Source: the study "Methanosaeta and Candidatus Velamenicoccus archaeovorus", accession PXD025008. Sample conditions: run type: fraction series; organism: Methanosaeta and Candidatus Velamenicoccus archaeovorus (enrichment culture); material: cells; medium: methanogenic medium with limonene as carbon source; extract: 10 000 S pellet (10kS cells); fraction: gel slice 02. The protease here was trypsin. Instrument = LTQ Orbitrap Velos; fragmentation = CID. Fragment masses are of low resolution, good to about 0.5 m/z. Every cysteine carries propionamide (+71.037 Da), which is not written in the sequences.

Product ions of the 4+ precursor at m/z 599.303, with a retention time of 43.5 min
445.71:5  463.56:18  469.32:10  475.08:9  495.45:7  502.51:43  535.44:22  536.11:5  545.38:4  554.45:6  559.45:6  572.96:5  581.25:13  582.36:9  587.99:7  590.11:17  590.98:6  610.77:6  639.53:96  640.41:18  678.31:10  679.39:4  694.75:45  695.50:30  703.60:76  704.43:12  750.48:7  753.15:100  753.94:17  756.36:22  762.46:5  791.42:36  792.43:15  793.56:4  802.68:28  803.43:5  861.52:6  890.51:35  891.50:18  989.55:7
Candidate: KFGETDIVVQGIEAHHEEVEK
Estimated confidence: 90%
Not ruled out: none close
Modifications: none; Chemical formula: C105H164N28O36; Backbone bonds with an ion: 8 of 20; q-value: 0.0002; Observed mass: 2393.183 Da; Order not shown by the fragments: F2-D6, E13-K21
Interpreted peaks: 554.45 = y9++; 610.77 = y10++ +I; 639.53 = y11++ +G; 703.60 = y12++ +Q; 469.32 = y12+++; 753.15 = y13++ +V; 502.51 = y13+++; 802.68 = y14++ +V; 756.36 = y20+++; 678.31 = b6; 791.42 = b7 +I; 890.51 = b8 +V; 989.55 = b9 +V; 495.45 = b9++; 559.45 = b10++ +Q; 535.44 = y14+++ or a5; 679.39 = b6 isotope; 792.43 = b7 isotope; 891.50 = b8 isotope